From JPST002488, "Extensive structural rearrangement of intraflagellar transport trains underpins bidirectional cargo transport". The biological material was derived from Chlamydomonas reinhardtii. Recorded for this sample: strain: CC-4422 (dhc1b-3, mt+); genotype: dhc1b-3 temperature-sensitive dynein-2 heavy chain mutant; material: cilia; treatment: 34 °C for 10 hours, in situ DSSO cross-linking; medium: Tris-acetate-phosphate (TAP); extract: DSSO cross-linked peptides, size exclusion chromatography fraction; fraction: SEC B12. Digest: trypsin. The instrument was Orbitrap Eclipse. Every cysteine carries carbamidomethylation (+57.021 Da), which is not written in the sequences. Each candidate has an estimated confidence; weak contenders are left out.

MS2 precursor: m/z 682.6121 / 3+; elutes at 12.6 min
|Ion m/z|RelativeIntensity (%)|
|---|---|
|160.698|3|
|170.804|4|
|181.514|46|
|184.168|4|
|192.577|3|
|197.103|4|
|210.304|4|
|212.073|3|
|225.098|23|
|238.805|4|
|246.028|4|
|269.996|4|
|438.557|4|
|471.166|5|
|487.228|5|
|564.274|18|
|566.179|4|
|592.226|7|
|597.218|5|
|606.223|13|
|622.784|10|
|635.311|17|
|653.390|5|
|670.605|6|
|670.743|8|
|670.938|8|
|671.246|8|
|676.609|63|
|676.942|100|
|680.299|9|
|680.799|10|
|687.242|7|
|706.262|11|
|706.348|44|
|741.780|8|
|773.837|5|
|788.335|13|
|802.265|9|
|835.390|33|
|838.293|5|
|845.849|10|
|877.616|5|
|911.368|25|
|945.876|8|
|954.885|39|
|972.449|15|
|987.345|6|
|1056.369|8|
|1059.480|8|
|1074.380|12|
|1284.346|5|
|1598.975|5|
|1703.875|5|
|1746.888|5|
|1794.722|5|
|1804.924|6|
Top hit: HSMDSEDGQSHEAAGGSTSR
ID confidence: very strong
Next best: -
Theoretical neutral mass: 2044.8141 Da
Precursor mass error: +0.2 ppm
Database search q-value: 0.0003
Source protein: Protein kinase domain-containing protein (CHLRE_17g705350v5, A0A2K3CP73)
Position in protein: 966-985
Organism: Chlamydomonas reinhardtii
Measured neutral mass: 2044.814 Da
Order taken from the database: S5-E6, G8-Q9, G15-R20
Annotated peaks:
197.103	a2
225.098	b2
471.166	b4
564.274	y6
597.218	b11-H2O^2
606.223	b11^2
622.784	y13^2
635.311	y7
670.743	b12^2
671.246	b12^2+i
676.609	precursor-H2O^3
676.942	precursor-NH3^3
680.299	y14^2
680.799	y14^2+i
687.242	b6
706.262	b13^2
706.348	y8
741.780	b14^2
788.335	y16^2
802.265	b7
835.390	y9
845.849	y17^2
911.368	y18^2
945.876	y19-H2O^2
954.885	y19^2
972.449	y10
987.345	b9
1056.369	b10-H2O
1059.480	y11
1074.380	b10